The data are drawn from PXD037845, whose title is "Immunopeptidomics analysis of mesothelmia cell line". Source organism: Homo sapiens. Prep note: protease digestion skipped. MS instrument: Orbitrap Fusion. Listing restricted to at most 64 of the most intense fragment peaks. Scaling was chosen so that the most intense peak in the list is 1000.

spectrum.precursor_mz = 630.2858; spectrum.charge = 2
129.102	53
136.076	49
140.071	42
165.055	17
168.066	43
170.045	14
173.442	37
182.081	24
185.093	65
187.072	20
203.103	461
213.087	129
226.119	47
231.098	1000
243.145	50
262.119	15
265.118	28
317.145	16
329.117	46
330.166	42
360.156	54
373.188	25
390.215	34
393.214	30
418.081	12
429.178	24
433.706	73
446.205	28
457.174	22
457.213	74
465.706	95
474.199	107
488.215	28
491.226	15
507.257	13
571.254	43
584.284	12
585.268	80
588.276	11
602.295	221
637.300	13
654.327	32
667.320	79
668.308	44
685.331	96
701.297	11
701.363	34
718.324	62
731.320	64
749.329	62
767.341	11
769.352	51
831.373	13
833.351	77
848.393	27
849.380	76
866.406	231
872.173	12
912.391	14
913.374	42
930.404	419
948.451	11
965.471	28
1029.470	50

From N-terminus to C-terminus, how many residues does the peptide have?
10 residues in total.

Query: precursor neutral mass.
The value is 1258.557 Da, the product of (m/z − 1.00728) and 2.

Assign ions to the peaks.
m/z 136.076: immonium Y
m/z 182.081: y1
m/z 203.103: a2
m/z 213.087: b2-H2O
m/z 231.098: b2
m/z 243.145: internal NK
m/z 262.119: internal FN
m/z 265.118: y2-CH4SO
m/z 329.117: y2
m/z 330.166: b3
m/z 360.156: internal PDF
m/z 390.215: internal FNK
m/z 393.214: y3-CH4SO
m/z 433.706: y7-CH4SO^2+
m/z 457.213: y3
m/z 465.706: y7^2+
m/z 474.199: internal PDFN
m/z 507.257: y4-CH4SO
m/z 571.254: y4
m/z 602.295: internal PDFNK
m/z 654.327: y5-CH4SO
m/z 701.297: y5-NH3
m/z 718.324: y5
m/z 749.329: internal PDFNKM[Oxidation]
m/z 769.352: y6-CH4SO
m/z 833.351: y6
m/z 866.406: y7-CH4SO
m/z 912.391: y7-H2O
m/z 913.374: y7-NH3
m/z 930.404: y7
m/z 965.471: y8-CH4SO
m/z 1029.470: y8

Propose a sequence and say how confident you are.
  TEVPDFNKM[Oxidation]Y, probability 99%

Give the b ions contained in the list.
b2 and b3.

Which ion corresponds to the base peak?
The annotation at m/z 231.098 is b2, which stands for the first 2 residues (TE), charge 1+.